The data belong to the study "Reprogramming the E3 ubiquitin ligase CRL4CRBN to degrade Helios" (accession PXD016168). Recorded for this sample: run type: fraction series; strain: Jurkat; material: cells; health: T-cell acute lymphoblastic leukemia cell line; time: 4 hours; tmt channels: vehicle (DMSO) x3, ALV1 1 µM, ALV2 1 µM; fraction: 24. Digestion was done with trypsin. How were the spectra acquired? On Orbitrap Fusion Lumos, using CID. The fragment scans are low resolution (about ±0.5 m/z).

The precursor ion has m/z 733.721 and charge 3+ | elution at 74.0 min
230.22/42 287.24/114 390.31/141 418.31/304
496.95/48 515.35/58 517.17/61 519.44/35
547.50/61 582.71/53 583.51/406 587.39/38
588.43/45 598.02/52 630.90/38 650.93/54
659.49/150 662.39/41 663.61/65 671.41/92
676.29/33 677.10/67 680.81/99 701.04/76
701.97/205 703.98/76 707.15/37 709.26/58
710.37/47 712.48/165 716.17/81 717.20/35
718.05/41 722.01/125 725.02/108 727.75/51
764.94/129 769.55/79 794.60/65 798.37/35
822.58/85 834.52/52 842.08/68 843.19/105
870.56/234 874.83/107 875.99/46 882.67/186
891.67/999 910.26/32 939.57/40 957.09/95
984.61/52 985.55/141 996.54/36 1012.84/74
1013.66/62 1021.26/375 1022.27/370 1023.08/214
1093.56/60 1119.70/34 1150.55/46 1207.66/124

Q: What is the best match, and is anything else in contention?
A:
#1 (tmt)-GMPPPLR(me)GGPGGPGGPGGPMGR [good, 90%]

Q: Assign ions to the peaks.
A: y20++ = 891.67 | b2 = 418.31 | b18++ = 870.56 | y10 or y20-H2O++ = 882.67 | b12++ = 659.49 | a2 = 390.31 | b15++ = 764.94 | y15 = 1207.66 | b1 = 287.24 | y19++ = 843.19 | y21++ = 957.09 | y7 = 671.41 | b6 = 822.58 | b17++ = 842.08 | y13++ = 547.50 | y13 = 1093.56 | b3 = 515.35 | b20++ = 984.61 | b7++ = 496.95 | y14 = 1150.55 | y11 = 939.57 | b11++ = 630.90 | y12 = 996.54

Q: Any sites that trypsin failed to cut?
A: None present.

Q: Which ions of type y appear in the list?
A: y7, y11, y12, y13, y14, y15, y19, y20 and y21.

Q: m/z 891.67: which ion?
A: What appears at m/z 891.67 is y20++, namely the last 20 residues (PPPLRGGPGGPGGPGGPMGR), charge 2+.

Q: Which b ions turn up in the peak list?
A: b1, b2, b3, b6, b7, b11, b12, b15, b17, b18 and b20.